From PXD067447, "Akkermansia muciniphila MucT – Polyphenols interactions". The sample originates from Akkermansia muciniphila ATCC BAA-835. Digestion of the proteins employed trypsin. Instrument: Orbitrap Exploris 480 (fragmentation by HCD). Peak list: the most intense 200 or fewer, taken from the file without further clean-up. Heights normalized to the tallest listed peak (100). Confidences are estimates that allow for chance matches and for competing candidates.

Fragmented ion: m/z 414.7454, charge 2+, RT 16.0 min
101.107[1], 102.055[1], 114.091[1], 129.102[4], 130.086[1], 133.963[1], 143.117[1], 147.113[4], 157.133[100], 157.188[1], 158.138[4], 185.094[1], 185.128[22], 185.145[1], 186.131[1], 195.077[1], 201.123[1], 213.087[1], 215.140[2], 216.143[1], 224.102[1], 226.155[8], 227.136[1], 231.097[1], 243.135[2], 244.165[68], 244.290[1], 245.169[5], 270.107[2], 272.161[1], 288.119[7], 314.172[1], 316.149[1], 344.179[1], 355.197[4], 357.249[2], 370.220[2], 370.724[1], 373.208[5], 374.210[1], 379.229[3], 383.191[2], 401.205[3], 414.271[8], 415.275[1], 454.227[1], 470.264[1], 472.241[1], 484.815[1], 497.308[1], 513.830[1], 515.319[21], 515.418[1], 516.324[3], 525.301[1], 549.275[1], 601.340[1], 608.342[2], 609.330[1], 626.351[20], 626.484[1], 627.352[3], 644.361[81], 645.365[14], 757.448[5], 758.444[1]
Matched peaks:
mz,ion
101.107,immonium K
102.055,immonium E
129.102,y1-H2O
130.086,y1-NH3
147.113,y1
157.133,a2
158.138,a2 M+1
185.128,b2
186.131,b2 M+1
213.087,int ET-H2O
215.140,int IE-CO
216.143,int IE-CO M+1
226.155,y2-H2O
227.136,y2-NH3
231.097,int ET
243.135,int IE
244.165,y2
245.169,y2 M+1
270.107,int ETG-H2O
272.161,int TGL
288.119,int ETG
314.172,b3
344.179,int IET
357.249,y3
370.220,y7-H2O++
370.724,y7-H2O++ M+1
379.229,y7++
401.205,int IETG
454.227,b5-H2O
472.241,b5
497.308,y5-H2O
515.319,y5
516.324,y5 M+1
626.351,y6-H2O
627.352,y6-H2O M+1
644.361,y6
645.365,y6 M+1
757.448,y7
Possible peptides:
1. AIETGLPK [0.99]
Modified residues: none
Calculated mass: 827.4753 Da
Bond coverage: 6 of 7
From protein: methylmalonyl-CoA mutase (Amuc_1983, B2UNS8)
Position in protein: 427-434
Taxon: Akkermansia muciniphila
Measured neutral mass: 827.476 Da